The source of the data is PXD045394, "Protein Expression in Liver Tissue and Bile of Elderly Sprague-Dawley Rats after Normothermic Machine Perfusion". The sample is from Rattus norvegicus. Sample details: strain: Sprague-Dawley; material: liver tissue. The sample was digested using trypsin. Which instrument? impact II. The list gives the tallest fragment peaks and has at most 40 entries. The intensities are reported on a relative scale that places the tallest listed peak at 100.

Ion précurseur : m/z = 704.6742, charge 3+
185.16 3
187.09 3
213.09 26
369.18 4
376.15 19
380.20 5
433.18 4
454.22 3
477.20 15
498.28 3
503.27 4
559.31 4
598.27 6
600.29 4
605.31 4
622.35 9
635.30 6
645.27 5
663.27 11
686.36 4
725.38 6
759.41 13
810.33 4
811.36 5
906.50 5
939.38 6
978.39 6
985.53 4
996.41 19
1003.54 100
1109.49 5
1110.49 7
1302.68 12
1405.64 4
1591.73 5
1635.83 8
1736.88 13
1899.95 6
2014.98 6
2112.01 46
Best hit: PDYTWFEGIPFHAFGISK (confidence 0.99)
Mods: none; Molecular formula: C104H138N22O26; Calculated mass: 2111.0153 Da; Precursor mass error: -6.9 ppm; Explained intensity: 84%; Precursor neutral mass: 2111.001 Da; Order not shown by the fragments: A13-K18
Fragment annotation: y6 (622.35) | y7 (759.41) | y8 (906.50) | y9 (1003.54) | y12 (1302.68) | y13 2+ (725.38) | y14 (1635.83) | y15 (1736.88) | y16 (1899.95) | y17 (2014.98) | b2 (213.09) | b3 (376.15) | b4 (477.20) | b5 (663.27) | b6 (810.33) | b7 (939.38) | b8 (996.41) | b9 (1109.49) | y9-H2O (985.53) | b5-H2O (645.27) | b8-H2O (978.39) | precursor (2112.01) | internal-YTWF (598.27) | internal-PFHAF (600.29)